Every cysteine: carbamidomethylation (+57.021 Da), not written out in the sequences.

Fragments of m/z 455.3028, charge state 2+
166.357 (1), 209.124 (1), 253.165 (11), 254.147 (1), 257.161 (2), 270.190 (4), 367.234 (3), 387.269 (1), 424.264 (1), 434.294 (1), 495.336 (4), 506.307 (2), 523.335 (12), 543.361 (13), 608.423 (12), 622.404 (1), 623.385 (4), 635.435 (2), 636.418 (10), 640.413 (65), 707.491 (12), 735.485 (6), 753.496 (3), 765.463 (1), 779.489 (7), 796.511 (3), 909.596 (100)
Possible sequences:
1. LRPGVIVR (confidence 99%)
Modifications: none; Calculated mass: 908.5920 Da; Matched intensity: 96%; Cleavages seen: 7 of 7; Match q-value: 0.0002; Order not shown by the fragments: none
Assignments: b2-NH3 253.165, int(PGV) 254.147, y2-NH3 257.161, b2 270.190, int(PGVI) 367.234, y3 387.269, b4 424.264, a5 495.336, b5-NH3 506.307, b5 523.335, y5 543.361, a6 608.423, y6-NH3 623.385, b6 636.418, y6 640.413, a7 707.491, b7 735.485, y7-NH3 779.489, y7 796.511, precursor 909.596

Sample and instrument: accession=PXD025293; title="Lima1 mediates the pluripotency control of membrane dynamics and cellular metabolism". Species: Mus musculus. Conditions of this sample: treatment: proximity-dependent biotinylation of Lima1 interactors; extract: anti-biotin antibody enrichment of biotinylated peptides. The protease here was trypsin. The spectra were recorded on timsTOF Pro. Peaks come from MaxQuant's processed lists, in which most multiply charged fragments are given as 1+.